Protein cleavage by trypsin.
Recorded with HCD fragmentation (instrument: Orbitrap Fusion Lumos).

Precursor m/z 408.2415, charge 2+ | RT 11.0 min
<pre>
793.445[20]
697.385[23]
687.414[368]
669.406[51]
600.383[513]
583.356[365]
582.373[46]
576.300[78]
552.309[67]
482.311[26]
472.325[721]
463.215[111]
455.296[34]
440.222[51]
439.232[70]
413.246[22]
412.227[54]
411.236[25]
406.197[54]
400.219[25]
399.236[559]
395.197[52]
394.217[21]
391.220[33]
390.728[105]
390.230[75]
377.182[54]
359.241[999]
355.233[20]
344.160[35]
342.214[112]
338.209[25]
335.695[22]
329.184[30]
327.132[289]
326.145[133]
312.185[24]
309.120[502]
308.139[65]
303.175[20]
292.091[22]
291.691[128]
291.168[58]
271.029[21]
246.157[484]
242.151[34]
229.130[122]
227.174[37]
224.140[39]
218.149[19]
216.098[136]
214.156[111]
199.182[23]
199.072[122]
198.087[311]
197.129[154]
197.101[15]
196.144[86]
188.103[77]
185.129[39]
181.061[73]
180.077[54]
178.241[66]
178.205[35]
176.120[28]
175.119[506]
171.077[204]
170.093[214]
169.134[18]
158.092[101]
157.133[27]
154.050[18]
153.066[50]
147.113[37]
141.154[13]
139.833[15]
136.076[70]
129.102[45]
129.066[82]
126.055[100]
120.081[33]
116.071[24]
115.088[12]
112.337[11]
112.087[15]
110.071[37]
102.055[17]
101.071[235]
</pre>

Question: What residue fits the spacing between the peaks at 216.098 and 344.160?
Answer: The observed gap, 128.062, agrees with the residue mass of glutamine (Q), 128.059.

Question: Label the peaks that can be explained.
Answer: 175.119 [y(1)+ +R] | 246.157 [y(2)+ +A] | 359.241 [y(3)+ +L] | 472.325 [y(4)+ +I] | 600.383 [y(5)+ +Q] | 687.414 [y(6)+ +S] | 216.098 [b(2)+ +QS] | 344.160 [b(3)+ +Q] | 158.092 [y(1)-NH3+] | 229.130 [y(2)-NH3+] | 342.214 [y(3)-NH3+] | 455.296 [y(4)-NH3+] | 583.356 [y(5)-NH3+] | 669.406 [y(6)-H2O+] | 335.695 [y(6)-NH3++] | 198.087 [b(2)-H2O+] | 199.072 [b(2)-NH3+] | 326.145 [b(3)-H2O+] | 327.132 [b(3)-NH3+] | 439.232 [b(4)-H2O+] | 552.309 [b(5)-H2O+] | 101.071 [a(1)+] | 188.103 [a(2)+] | 399.236 [precursor-H2O++] | 157.133 [internal LA-CO] | 185.129 [internal LA] | 199.182 [internal IL-CO] | 214.156 [internal QI-CO] | 227.174 [internal IL] | 242.151 [internal QI] | 329.184 [internal SQI] | 355.233 [internal QIL] | 112.087 [R-NH3 immonium] | 176.120 [y(1)+ isotope]

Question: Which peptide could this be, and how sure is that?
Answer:
1. QSQILAR, probability 0.99

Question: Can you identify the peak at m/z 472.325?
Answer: That peak, m/z 472.325, is y(4)+: the last 4 residues (ILAR), charge 1+.

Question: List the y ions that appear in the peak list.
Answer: y1, y2, y3, y4, y5 and y6.

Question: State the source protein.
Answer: Uncharacterized protein (I4F81_006802, A0ACC3C311, Pyropia yezoensis), residues 124 to 130.